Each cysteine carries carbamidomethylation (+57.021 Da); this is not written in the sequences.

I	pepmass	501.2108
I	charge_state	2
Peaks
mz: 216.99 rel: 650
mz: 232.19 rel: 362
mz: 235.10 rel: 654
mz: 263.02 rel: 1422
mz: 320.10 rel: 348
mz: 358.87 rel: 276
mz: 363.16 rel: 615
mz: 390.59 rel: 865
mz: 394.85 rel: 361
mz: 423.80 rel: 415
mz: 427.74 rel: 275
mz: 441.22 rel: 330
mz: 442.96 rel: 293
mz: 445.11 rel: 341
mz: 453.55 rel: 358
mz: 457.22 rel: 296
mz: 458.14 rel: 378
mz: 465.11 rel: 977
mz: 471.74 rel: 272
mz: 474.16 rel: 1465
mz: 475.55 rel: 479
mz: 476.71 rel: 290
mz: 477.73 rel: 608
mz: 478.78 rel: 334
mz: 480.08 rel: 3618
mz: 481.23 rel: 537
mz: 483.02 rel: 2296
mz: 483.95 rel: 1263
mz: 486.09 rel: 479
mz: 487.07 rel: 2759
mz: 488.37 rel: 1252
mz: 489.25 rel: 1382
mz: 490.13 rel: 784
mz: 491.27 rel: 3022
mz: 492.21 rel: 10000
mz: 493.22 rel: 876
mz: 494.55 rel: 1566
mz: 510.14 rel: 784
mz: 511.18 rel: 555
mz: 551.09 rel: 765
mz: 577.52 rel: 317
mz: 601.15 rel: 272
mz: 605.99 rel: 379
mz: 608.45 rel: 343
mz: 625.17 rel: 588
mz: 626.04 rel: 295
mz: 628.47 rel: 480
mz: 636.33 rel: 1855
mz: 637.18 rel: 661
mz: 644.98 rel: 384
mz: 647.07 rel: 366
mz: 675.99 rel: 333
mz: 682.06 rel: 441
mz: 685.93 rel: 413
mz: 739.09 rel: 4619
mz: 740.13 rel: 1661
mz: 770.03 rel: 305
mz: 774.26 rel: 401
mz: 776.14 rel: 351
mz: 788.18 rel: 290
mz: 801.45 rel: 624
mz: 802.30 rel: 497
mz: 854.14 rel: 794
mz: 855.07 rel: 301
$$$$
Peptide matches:
1) FDGGDFMGR (prob. 0.99)
Mods: none; Molecular formula: C43H60N12O14S; Calculated monoisotopic mass: 1000.4073 Da; Explained intensity: 37%; Protein: RRM domain-containing protein (KP509_11G096500, A0A8T2TXL3); Position in protein: 155-163
Marked peaks:
232.19	y2
235.10	a2
263.02	b2
320.10	b3
363.16	y3
474.16	b5-H2O
492.21	prec-H2O++
510.14	y4
625.17	y5
626.04	y5 13C
739.09	y7
740.13	y7 13C

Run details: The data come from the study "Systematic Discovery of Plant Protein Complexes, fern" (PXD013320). Organism of origin: Ceratopteris richardii. Conditions of this sample: run type: fraction series; material: frond extract; extract: native extract, size exclusion chromatography. The protease used was trypsin. Recorded on Orbitrap Fusion. Fragment tolerance: 0.5 m/z.